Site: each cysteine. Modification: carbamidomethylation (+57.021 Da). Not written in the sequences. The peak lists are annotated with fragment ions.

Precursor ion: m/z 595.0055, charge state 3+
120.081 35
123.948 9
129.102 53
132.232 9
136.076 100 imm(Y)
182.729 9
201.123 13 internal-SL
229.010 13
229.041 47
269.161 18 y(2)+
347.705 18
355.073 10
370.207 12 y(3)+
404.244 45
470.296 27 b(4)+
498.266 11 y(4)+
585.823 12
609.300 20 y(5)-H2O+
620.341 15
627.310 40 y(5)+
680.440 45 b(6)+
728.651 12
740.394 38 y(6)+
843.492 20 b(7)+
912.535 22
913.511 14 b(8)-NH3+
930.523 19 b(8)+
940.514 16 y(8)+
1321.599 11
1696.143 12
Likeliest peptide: KIEVPLYSLLEQTHL [99%]
PTMs: none; Precursor error: +1.1 ppm; Intensity explained: 54%; Bonds covered: 9 of 14; Source protein: Heat shock protein 105 kDa (HSPH1, Q92598); Residues: 316-330; Observed mass: 1781.995 Da; Order taken from the database: K1-V4, P5-L6, H14-L15

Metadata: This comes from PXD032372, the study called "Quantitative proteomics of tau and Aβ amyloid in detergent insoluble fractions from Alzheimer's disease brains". The material is from Homo sapiens. The sample: material: frontal cortex; clinical group: Alzheimer's disease. Peptides were produced with Lys-N as the protease. Fragmentation was carried out by HCD, with Orbitrap Eclipse as the instrument.